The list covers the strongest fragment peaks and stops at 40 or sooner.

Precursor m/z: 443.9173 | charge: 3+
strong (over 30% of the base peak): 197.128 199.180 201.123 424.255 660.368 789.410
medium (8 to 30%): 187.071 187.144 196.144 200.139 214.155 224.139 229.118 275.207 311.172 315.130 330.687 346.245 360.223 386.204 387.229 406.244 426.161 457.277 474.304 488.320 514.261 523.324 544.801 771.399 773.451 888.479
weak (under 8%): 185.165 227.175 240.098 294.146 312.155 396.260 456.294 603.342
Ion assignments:
* 275.207 = y2
* 346.245 = y3
* 474.304 = y4
* 603.342 = y5
* 660.368 = y6
* 330.687 = y6++
* 789.410 = y7
* 888.479 = y8
* 544.801 = y10++
* 456.294 = y4-H2O
* 457.277 = y4-NH3
* 771.399 = y7-H2O
* 386.204 = y7-H2O++
* 224.139 = b2-H2O
* 311.172 = b3-H2O
* 312.155 = b3-NH3
* 424.255 = b4-H2O
* 523.324 = b5-H2O
* 214.155 = a2
* 187.071 = int EG
* 200.139 = int AK
* 201.123 = int IS
* 229.118 = int VE
* 315.130 = int GEQ
Peptide: QISLVEGEQAKK
Confidence in the match: very high, 99%
Mods: none | Elemental formula: C57H100N16O20 | Monoisotopic mass: 1328.7300 Da | Matched intensity: 66% | Precursor neutral mass: 1328.730 Da

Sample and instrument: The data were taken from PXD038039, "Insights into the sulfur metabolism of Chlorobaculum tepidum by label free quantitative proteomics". The sample is from Chlorobaculum tepidum TLS. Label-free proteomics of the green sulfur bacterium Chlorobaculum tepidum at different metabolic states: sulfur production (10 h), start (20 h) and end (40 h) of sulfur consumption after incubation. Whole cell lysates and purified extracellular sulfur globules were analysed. Sample details: material: whole cell lysate; time: 20 hours post incubation. Proteins were digested with trypsin. Note that fragmentation was by HCD.